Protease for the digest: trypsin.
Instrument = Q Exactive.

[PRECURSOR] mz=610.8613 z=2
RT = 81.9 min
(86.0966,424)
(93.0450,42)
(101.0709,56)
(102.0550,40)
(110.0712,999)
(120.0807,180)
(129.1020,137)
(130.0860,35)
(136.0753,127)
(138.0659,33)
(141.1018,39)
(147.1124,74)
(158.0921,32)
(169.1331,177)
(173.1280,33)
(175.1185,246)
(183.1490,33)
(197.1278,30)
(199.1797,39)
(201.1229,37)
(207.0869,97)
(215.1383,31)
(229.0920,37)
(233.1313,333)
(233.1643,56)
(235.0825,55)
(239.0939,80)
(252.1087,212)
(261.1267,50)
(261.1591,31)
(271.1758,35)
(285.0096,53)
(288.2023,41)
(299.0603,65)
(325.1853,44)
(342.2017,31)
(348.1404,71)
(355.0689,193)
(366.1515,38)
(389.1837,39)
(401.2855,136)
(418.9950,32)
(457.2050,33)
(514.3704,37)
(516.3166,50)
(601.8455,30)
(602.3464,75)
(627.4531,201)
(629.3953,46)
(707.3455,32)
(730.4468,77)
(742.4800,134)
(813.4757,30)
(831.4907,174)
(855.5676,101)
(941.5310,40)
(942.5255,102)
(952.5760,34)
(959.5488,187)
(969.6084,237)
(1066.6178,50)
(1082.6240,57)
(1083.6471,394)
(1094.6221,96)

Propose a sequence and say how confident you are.
* HNNIDLILIR 0.99

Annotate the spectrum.
175.1185 is y1, 288.2023 is y2, 401.2855 is y3, 514.3704 is y4, 627.4531 is y5, 742.4800 is y6, 855.5676 is y7, 969.6084 is y8, 1083.6471 is y9, 252.1087 is b2, 366.1515 is b3, 707.3455 is b6, 158.0921 is y1-NH3, 271.1758 is y2-NH3, 952.5760 is y8-NH3, 1066.6178 is y9-NH3, 235.0825 is b2-NH3, 348.1404 is b3-H2O, 602.3464 is parent-NH3²⁺, 229.0920 is int(NN), 342.2017 is int(IDL), 457.2050 is int(NNID), 86.0966 is imm(L/I), 110.0712 is imm(H)

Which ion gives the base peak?
Ion: imm(H). m/z: 110.0712. Corresponds to the immonium ion of histidine.

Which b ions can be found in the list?
b2, b3 and b6.

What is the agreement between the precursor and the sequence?
With a calculated m/z of 610.8591, the error comes to +3.6 ppm.